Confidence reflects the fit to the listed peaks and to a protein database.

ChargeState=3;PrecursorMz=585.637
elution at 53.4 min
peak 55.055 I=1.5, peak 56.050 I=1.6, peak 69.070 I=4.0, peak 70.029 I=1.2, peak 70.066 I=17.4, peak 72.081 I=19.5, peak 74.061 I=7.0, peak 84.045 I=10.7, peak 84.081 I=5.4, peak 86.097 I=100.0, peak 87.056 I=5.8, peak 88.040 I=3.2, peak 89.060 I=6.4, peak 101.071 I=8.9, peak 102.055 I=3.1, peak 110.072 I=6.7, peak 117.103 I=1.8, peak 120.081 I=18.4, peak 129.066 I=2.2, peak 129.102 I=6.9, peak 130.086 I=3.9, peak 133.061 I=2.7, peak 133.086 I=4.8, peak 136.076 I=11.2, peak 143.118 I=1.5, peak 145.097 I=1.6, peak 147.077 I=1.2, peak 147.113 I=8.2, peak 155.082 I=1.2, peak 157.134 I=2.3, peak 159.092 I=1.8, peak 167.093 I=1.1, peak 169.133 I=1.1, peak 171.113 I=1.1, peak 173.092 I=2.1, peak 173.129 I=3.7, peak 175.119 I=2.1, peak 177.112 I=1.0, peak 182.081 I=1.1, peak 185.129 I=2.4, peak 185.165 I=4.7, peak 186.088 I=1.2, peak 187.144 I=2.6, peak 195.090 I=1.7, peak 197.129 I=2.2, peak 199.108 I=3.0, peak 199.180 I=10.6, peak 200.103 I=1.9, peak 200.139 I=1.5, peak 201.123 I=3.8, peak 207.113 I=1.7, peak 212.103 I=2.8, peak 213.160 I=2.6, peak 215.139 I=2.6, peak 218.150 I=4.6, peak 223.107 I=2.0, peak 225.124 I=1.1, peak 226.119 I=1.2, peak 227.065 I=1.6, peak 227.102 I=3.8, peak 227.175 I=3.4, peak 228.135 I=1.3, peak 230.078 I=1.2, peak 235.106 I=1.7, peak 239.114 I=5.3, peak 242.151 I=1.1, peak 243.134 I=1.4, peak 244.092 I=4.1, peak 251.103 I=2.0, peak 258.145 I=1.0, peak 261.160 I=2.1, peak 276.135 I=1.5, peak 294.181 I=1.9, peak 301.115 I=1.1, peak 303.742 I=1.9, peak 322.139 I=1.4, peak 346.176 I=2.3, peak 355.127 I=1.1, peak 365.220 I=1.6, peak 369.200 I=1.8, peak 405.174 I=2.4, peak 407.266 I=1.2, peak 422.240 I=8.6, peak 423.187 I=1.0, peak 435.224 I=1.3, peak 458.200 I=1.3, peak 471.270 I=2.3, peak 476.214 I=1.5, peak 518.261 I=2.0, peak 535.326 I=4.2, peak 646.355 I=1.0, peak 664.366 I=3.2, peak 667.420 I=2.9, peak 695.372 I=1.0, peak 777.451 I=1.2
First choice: ISYATAQDQLEIGFAK
How sure: firm, 99%
Other candidates: none
Mods: none
Molecular formula: C79H123N19O26
Calculated monoisotopic mass: 1753.8887 Da
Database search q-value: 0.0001
Observed mass: 1753.889 Da
Stretches of unproven order: I1-S2, Y3-A4, T5-Q9
Peak assignments:
  147.113 y1+
  74.061 y1++
  218.150 y2+
  365.220 y3+
  422.240 y4+
  535.326 y5+
  664.366 y6+
  777.451 y7+
  201.123 b2+
  435.224 b4+
  129.102 y1-H2O+
  130.086 y1-NH3+
  200.139 y2-H2O+
  646.355 y6-H2O+
  346.176 b3-H2O+
  518.261 b5-H2O+
  173.129 a2+
  143.118 int(IG-CO)
  145.097 int(AT-CO)
  155.082 int(AT-H2O)
  171.113 int(IG)
  173.092 int(AT)
  200.103 int(AQ)
  207.113 int(YA-CO)
  215.139 int(LE-CO)
  223.107 int(SY-CO)
  225.124 int(LE-H2O)
  235.106 int(YA)
  242.151 int(QL)
  243.134 int(LE)
  244.092 int(QD)
  251.103 int(SY)
  276.135 int(GFA)
  322.139 int(SYA)
  423.187 int(SYAT)
  84.045 imm E-H2O
  84.081 imm K-NH3
  86.097 imm L/I
  88.040 imm D
  101.071 imm Q
  102.055 imm E
  120.081 imm F
  136.076 imm Y

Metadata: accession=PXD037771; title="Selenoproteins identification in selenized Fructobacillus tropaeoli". In terms of species, the sample is from Fructobacillus tropaeoli. Digestion protease: trypsin. Note that the data were acquired on Q Exactive HF with HCD fragmentation.